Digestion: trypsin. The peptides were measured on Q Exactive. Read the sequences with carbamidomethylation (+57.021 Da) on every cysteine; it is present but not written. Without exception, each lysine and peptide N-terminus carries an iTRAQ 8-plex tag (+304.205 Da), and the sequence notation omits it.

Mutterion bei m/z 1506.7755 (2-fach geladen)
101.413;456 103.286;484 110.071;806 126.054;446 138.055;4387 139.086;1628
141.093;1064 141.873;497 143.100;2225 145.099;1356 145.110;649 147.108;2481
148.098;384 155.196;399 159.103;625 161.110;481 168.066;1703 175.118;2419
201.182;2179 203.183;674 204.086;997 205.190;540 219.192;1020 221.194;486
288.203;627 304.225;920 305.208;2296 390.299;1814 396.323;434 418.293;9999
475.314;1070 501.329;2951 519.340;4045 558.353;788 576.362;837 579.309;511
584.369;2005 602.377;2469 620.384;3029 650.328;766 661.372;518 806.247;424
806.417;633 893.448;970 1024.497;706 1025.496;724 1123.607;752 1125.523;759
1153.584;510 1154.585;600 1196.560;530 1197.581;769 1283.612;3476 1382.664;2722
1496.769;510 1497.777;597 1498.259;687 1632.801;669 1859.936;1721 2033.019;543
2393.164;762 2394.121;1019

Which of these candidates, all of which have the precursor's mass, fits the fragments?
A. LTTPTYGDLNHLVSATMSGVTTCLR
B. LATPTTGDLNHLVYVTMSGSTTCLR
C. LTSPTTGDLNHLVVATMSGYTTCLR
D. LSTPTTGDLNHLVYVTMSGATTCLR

LTTPTYGDLNHLVSATMSGVTTCLR, labeled A.

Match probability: 99%
Labelled peaks:
imm(H) 110.071
y1 175.118
y2 288.203
tag ion 305.208
a1 390.299
b1 418.293
b2-18 501.329
b2 519.340
b3-18 602.377
b3 620.384
y5 650.328
y7 806.417
y8 893.448
y9 1024.497
y9 isotope 1025.496
y10 1125.523
b8 1153.584
b8 isotope 1154.585
y11 1196.560
y12 1283.612
y13 1382.664
prec-18(2+) 1497.777
prec-17(2+) 1498.259
y15 1632.801
y17 1859.936
y22 2393.164